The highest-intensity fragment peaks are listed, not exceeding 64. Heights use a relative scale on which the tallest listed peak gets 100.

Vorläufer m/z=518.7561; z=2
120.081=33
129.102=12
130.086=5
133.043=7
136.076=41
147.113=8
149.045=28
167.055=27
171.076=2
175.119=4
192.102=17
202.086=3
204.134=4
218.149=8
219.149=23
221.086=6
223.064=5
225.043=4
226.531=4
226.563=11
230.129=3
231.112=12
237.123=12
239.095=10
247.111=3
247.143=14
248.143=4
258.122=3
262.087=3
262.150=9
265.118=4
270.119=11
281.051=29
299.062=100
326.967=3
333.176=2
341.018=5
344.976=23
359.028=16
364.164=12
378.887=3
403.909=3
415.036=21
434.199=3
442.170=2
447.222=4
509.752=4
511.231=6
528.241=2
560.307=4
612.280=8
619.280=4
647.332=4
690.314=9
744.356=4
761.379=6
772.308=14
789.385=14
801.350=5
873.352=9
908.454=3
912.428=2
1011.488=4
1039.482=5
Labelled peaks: 147.113 [y1 +K] | 218.149 [y2 +A] | 333.176 [y3 +D] | 447.222 [y4 +N] | 560.307 [y5 +L] | 647.332 [y6 +S] | 761.379 [y7 +N] | 908.454 [y8 +F] | 129.102 [y1-H2O] | 130.086 [y1-NH3] | 744.356 [y7-NH3] | 258.122 [b2-H2O] | 801.350 [b7-H2O] | 248.143 [a2] | 509.752 [parent-H2O++] | 120.081 [F immonium]
Best hit: QFNSLNDAK [90%]
Molecular formula: C44H69N13O16
Monoisotopic mass: 1035.4985 Da
Matched intensity: 16%
Cleavages seen: 8 of 8
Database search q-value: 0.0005
Source protein: SMP-30/Gluconolactonase/LRE-like region domain-containing protein (FOMPIDRAFT_1124674, S8FCI6)
Protein positions: 221-229
Measured neutral mass: 1035.498 Da
Residues the ladder does not order: none
Probable co-eluting peptide: VFVANAGDSR, 2+, precursor 518.26. Ions: 175.119 [y1] | 247.143 [b2] | 262.150 [y2] | 434.199 [y4] | 619.280 [y6] | 690.314 [y7] | 789.385 [y8]

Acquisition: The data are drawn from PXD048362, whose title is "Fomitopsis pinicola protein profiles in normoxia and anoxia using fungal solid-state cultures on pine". Sample species: Fomitopsis pinicola. The digesting enzyme was trypsin. The peptides were measured on Orbitrap Exploris 480.